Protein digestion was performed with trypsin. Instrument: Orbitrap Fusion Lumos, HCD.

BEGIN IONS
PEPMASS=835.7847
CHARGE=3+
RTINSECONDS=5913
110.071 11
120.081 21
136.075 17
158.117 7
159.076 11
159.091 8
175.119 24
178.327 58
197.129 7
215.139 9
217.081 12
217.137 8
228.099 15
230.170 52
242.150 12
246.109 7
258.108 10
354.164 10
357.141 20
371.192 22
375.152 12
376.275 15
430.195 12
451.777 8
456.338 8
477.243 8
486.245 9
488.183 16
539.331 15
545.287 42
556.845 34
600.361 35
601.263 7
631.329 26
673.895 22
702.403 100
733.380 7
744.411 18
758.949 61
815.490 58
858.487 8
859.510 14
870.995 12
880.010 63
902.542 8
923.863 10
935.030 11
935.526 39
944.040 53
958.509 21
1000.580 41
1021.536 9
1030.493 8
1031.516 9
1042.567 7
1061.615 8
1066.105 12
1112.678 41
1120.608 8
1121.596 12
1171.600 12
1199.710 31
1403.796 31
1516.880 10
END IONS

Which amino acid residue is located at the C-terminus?
Arginine (R)

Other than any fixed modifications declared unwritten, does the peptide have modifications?
Yes, the peptide is modified: a TMT 6/10/11-plex tag on K16 and carbamidomethylation on C19.

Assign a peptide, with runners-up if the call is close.
TGSEMLQELLGFSPLK[TMT6plex]PLC[Carbamidomethyl]R, 99%

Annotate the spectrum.
175.119 y1 | 545.287 y4 | 902.542 y5 | 451.777 y5^2 | 1112.678 y7 | 556.845 y7^2 | 1199.710 y8 | 600.361 y8^2 | 673.895 y9^2 | 1403.796 y10 | 702.403 y10^2 | 1516.880 y11 | 758.949 y11^2 | 815.490 y12^2 | 880.010 y13^2 | 944.040 y14^2 | 1000.580 y15^2 | 1066.105 y16^2 | 159.076 b2 | 246.109 b3 | 375.152 b4 | 870.995 y13-H2O^2 | 935.030 y14-H2O^2 | 935.526 y14-NH3^2 | 228.099 b3-H2O | 357.141 b4-H2O | 488.183 b5-H2O | 601.263 b6-H2O | 217.081 internal SE | 242.150 internal LQ | 258.108 internal QE | 371.192 internal LQE | 120.081 imm. F | 230.170 intact tag

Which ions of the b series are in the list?
b2, b3 and b4.